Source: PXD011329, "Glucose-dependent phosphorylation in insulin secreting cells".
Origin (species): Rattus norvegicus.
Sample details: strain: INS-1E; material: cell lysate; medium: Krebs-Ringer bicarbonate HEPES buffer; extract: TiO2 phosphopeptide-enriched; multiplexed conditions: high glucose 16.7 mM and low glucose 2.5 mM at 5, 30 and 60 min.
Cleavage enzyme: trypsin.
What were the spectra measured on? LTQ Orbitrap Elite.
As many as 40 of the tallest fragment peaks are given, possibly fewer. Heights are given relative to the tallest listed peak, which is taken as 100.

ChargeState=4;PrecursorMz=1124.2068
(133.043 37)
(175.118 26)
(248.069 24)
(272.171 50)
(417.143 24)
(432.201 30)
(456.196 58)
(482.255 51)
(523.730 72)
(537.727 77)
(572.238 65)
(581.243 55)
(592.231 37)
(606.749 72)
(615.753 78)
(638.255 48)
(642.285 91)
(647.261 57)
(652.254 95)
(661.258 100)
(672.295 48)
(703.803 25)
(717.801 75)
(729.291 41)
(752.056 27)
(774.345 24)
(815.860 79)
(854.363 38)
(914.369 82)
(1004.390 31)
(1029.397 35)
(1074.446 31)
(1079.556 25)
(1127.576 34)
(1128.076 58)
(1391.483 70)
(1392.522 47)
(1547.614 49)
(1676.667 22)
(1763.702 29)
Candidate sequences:
1. [+229.1629]-DHC[+57.0215]PDGYSC[+57.0215]LLTVSGTSSC[+57.0215]C[+57.0215]PFSEGVSC[+57.0215]DDGQHC[+57.0215]C[+57.0215]PR - 0.99
Calculated monoisotopic mass: 4492.7843 Da
Precursor mass error: +3.1 ppm
Matched intensity: 65%
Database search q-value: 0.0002
Protein's organism: Rattus norvegicus
Observed mass: 4492.798 Da
Stretches of unproven order: D1-H2, P4-D5, T12-C20, P21-V26, S27-D29, G31-Q32
Fragment assignments: imm C(cam) at 133.043, y1 at 175.118, int. SC[+57.0215] at 248.069, y2 at 272.171, y3 at 432.201, b6^2 at 456.196, b2 at 482.255, b7^2 at 537.727, b8-18^2 at 572.238, b8^2 at 581.243, y4 at 592.231, b3 at 642.285, b9-18^2 at 652.254, b9^2 at 661.258, b10^2 at 717.801, y5 at 729.291, b11^2 at 774.345, b12-18^2 at 815.860, b5 at 854.363, y7 at 914.369, y17^2 at 1004.390, y8 at 1029.397, b7 at 1074.446, y11 at 1391.483